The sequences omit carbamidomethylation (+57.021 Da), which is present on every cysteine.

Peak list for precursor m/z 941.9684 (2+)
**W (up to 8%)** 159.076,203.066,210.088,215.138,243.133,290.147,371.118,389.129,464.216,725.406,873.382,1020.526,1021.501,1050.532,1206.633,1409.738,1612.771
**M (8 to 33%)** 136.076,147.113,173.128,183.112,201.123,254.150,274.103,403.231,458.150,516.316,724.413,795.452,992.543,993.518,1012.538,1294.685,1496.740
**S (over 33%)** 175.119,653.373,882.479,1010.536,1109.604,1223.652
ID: LSADSDANVQSAAHLLDR, probability 0.99
Modifications: none; Chemical formula: C77H127N25O30; Monoisotopic mass: 1881.9181 Da; Explained intensity: 83%
Explained peaks: y9 (1010.536), y8 (882.479), y1 (175.119), y10 (1109.604), y11 (1223.652), y5 (653.373), y6 (724.413), y7 (795.452), y12 (1294.685), y4 (516.316), y9-NH3 (993.518), internal SAD (274.103), y3 (403.231), b2-H2O (183.112), a2 (173.128), y14 (1496.740), b2 (201.123), b3-H2O (254.150), internal ADSD (389.129), y2 (290.147), b9 (873.382), internal DS (203.066), internal SA (159.076), y11-NH3 (1206.633)

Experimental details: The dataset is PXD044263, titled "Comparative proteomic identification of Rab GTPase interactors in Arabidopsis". Sample origin: Arabidopsis thaliana. Enzyme used for proteolysis: trypsin. These spectra were measured on Q Exactive.